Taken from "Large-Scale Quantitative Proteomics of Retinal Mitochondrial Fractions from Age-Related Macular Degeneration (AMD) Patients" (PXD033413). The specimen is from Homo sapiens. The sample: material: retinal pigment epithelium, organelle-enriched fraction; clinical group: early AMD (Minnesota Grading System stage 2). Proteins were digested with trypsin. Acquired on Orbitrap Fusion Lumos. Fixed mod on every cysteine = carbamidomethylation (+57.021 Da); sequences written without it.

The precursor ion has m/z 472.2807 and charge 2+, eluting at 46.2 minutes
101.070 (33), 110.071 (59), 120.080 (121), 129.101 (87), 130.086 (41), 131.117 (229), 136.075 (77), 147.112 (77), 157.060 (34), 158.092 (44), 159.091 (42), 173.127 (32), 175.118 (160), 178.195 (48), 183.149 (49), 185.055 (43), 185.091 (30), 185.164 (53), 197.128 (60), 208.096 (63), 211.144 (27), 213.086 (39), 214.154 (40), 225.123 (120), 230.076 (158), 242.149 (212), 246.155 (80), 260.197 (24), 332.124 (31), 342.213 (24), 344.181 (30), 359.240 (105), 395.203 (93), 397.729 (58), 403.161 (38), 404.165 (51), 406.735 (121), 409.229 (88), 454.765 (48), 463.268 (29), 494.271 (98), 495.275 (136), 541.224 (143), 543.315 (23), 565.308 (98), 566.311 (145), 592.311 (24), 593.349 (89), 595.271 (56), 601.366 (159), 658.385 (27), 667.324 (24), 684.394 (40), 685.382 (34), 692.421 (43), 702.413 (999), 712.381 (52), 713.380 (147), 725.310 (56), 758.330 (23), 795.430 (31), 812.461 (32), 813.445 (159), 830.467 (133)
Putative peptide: LQTELLAR (confidence 99%)
Formula: C41H74N12O13
Calculated monoisotopic mass: 942.5498 Da
Backbone bonds with an ion: 6 of 7
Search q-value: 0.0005
Source protein: D-aspartate oxidase (DDO, Q99489)
Location: 286-293
Protein's organism: Homo sapiens
Labelled peaks: 702.413: y6, 242.149: b2, 175.118: y1, 601.366: y5, 813.445: y7-NH3, 830.467: y7, 406.735: y7-H2O^2, 225.123: b2-NH3, 359.240: y3, 246.155: y2, 158.092: y1-NH3, 214.154: a2, 684.394: y6-H2O, 685.382: y6-NH3, 101.070: Imm-Q, 812.461: y7-H2O, 344.181: int. TEL, 342.213: y3-NH3